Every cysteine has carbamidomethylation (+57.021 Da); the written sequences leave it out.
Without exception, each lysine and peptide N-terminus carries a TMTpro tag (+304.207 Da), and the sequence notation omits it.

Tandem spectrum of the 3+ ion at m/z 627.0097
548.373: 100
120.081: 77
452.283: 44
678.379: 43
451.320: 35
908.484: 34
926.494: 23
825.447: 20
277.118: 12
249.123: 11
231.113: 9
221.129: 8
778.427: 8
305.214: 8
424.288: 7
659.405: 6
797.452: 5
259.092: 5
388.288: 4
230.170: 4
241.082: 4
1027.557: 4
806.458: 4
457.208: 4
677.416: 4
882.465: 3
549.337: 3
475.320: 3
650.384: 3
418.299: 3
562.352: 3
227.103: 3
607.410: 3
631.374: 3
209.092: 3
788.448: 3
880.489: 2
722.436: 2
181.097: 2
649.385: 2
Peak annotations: {"451.32": "y1", "548.37": "y2", "677.42": "y3", "806.46": "y4", "452.28": "b1", "549.34": "b2", "678.38": "b3", "825.45": "b4", "926.49": "b5", "659.41": "y3-H2O", "788.45": "y4-H2O", "908.48": "b5-H2O", "424.29": "a1", "650.38": "a3", "797.45": "a4", "209.09": "internal PE-H2O", "221.13": "internal FT-CO", "227.10": "internal PE", "231.11": "internal FT-H2O", "241.08": "internal EE-H2O", "249.12": "internal FT", "259.09": "internal EE", "277.12": "internal EF", "120.08": "Imm-F", "305.21": "tag ion"}
First choice: FPEFTFEEPK, 0.99
Modified residues: only the fixed ones | Molecular formula: C78[13C]14H133N13[15N]4O24 | Theoretical neutral mass: 1878.0060 Da | Matched intensity: 90% | Bond coverage: 9 of 9 | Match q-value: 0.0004 | Source protein: ATP synthase-coupling factor 6, mitochondrial (ATP5PF, A0A9F2QYF5) | Species: Python bivittatus | Neutral mass: 1878.007 Da

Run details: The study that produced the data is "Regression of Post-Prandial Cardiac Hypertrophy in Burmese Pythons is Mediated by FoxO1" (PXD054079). Taxonomy: Python bivittatus. Sample details: material: heart ventricle tissue; mixed: pooled feeding timepoints (TMT multiplex). Digestion of the proteins employed trypsin. Instrument used: Q Exactive HF-X. The software merged each recognised isotope cluster into one peak at charge 1.